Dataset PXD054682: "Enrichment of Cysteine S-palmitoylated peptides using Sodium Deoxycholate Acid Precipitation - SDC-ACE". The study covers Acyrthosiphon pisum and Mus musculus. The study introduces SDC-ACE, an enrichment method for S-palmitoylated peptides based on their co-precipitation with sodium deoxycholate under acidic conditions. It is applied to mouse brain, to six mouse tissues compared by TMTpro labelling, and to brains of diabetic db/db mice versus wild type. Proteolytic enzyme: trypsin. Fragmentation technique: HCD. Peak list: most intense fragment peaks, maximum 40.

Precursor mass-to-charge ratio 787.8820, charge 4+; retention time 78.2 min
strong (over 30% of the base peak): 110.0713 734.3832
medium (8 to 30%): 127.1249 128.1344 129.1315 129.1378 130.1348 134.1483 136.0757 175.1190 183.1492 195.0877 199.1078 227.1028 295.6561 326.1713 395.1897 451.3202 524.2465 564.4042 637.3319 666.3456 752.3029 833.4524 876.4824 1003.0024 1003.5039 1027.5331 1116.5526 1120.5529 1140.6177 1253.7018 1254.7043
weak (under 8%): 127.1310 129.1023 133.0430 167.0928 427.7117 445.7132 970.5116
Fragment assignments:
110.07 H immonium
734.38 y6+
1027.53 y9+
1003.50 y17++ isotope
136.08 Y immonium
175.12 y1+
195.09 b2+
1140.62 y10+
833.45 y7+
524.25 y4+
1003.00 y17++
1254.70 y11+ isotope
227.10 internal PE
1253.70 y11+
752.30 internal PDIC[+57.0215]HE
326.17 internal PDI
199.11 internal TP
637.33 y5+
133.04 C(cam) immonium
167.09 a2+
970.51 y8+
Peptide candidates:
1. HGSKPM[+15.9949]YTPEPDIC[+57.0215]HELLGHVPLFSDR 90%
Modifications: oxidation on M6 and carbamidomethylation on C14
Calculated mass: 3147.4906 Da
Precursor error: +2.6 ppm
Matched intensity: 68%
Backbone bonds with an ion: 11 of 26
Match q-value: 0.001
From protein: Phenylalanine-4-hydroxylase (Pah, P16331)
Order not shown by the fragments: H1-G2, S3-E10, P11-E16, F24-D26